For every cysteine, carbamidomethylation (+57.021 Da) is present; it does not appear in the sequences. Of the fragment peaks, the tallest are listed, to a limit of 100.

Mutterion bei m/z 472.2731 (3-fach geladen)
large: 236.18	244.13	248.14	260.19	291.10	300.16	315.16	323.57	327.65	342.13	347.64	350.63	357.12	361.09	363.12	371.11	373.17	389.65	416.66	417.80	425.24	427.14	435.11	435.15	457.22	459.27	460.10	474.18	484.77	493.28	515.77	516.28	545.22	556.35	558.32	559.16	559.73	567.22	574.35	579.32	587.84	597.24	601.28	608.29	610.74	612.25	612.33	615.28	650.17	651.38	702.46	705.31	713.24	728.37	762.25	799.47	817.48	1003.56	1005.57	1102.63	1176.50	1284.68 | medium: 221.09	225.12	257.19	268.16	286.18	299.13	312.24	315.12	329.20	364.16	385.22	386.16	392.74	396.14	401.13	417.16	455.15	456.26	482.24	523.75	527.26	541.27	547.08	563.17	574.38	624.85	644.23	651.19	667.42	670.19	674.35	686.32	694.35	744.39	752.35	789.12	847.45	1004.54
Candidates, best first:
1. LQAVWDKKADLK (prob. 90%)
Elemental formula: C65H107N17O18; Error: -0.4 ppm; Share of listed intensity explained: 15%; Source protein: Succinate dehydrogenase flavoprotein subunit (CCNA_03642, A0A0H3CCQ9); Location: 488-499; Taxon: Caulobacter vibrioides; Neutral mass: 1413.797 Da
Fragment annotation: 225.12 b2-17, 493.28 y8-18^2, 556.35 y5-18, 574.35 y5, 702.46 y6, 799.47 y7-18, 817.48 y7, 1003.56 y8, 1102.63 y9, 1284.68 y11-17

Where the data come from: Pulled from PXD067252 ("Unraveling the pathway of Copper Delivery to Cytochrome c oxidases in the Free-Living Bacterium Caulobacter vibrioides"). The sample originates from Caulobacter vibrioides NA1000. Experimental condition: strain: NA1000; material: whole cells. For digestion, trypsin was used. Which instrument? timsTOF Pro.